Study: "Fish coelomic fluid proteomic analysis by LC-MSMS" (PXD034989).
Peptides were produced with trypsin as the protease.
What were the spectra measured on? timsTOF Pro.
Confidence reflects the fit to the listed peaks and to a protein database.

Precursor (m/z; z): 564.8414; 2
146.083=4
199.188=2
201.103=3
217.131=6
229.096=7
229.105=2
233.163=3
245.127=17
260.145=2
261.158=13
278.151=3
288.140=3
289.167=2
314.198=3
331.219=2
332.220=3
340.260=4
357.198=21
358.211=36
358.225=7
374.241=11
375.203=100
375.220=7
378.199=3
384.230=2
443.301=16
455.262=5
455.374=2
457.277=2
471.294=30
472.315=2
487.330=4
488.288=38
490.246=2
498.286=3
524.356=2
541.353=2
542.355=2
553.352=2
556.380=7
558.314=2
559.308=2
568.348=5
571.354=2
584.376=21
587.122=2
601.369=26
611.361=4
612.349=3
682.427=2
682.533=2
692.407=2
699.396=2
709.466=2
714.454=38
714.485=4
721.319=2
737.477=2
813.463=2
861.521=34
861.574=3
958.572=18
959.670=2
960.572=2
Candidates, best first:
1. AVPFIIIPMK | 99%
Chemical formula: C56H93N11O11S
Theoretical neutral mass: 1127.6777 Da
Matched intensity: 72%
Bonds covered: 7 of 9
Stretches of unproven order: A1-V2, M9-K10
Fragment matches: 375.203 y3, 714.454 y6, 488.288 y4, 358.211 int. PFI, 861.521 y7, 471.294 int. PFII, 601.369 y5, 584.376 int. PFIII, 958.572 y8, 245.127 int. PF, 261.158 int. FI, 374.241 int. FII, 217.131 int. PF-CO, 455.262 int. IIPM, 340.260 int. III, 233.163 int. FI-CO, 278.151 y2, 457.277 int. VPFI